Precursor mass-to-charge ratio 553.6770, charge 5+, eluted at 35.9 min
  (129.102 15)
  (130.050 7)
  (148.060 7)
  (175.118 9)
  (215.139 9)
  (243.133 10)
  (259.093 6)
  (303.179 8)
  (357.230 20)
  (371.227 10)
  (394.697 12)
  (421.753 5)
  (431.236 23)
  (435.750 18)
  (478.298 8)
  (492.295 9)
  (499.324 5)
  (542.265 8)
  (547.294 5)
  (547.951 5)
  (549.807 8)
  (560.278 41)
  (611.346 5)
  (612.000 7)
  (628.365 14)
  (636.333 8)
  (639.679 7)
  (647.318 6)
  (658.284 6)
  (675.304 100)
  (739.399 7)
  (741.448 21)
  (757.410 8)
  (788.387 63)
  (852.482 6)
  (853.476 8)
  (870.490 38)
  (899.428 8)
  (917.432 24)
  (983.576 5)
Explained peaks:
636.333: y12^2
647.318: b14^2
129.102: y1-H2O
Sequence: KRSAGDALHEGGGGAEDALGPRDVEATK (60%); VLRSWDLSLTEAMLQNM[+15.9949]EAEQQR (5%)
Another sequence also explains some of the peaks.

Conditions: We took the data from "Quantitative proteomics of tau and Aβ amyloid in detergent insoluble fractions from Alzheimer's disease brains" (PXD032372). organism=Homo sapiens. Sample details: material: frontal cortex; clinical group: Alzheimer's disease. The proteins underwent Lys-N digestion. Instrument and fragmentation method: Orbitrap Eclipse, HCD.